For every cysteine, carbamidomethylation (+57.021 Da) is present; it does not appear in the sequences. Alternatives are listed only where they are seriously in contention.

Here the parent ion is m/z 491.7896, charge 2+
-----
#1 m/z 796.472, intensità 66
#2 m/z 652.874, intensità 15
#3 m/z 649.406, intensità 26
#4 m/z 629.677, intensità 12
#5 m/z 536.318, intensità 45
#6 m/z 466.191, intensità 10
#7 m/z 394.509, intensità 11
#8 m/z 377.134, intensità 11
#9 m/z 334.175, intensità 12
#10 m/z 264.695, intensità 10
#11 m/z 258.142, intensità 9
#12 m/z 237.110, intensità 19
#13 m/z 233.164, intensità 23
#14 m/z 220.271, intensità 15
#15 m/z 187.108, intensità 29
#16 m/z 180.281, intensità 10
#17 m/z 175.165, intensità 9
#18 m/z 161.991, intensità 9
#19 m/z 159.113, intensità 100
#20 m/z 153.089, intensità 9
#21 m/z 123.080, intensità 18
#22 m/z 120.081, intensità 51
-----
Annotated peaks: 120.081 -> immonium F, 159.113 -> a2, 187.108 -> b2, 334.175 -> b3, 536.318 -> y4, 649.406 -> y5, 796.472 -> y6
Peptide call: SVFLTFLR [probable, 90%]
PTMs: none | Monoisotopic mass: 981.5648 Da | Error: -0.1 ppm | Matched intensity: 63% | Cleavages seen: 3 of 7 | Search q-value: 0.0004 | Protein: Activating signal cointegrator 1 complex subunit 2 (Ascc2, Q91WR3) | Location: 122-129 | Species: Mus musculus | Neutral mass: 981.565 Da | Residues whose order the peaks leave open: S1-V2, T5-R8

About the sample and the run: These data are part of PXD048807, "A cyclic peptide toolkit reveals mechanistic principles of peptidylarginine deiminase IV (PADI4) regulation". The sample was obtained from Mus musculus. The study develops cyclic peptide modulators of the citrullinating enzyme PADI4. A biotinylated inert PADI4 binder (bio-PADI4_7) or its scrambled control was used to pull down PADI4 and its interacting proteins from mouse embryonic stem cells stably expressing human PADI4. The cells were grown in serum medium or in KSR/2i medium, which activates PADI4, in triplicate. Sample conditions: strain: E14 mouse embryonic stem cells; material: cell lysate; genotype: stable expression of human PADI4; extract: cyclic peptide pull-down. The protein sample was treated with trypsin for digestion. The spectra come from Q Exactive, and fragmentation was by HCD.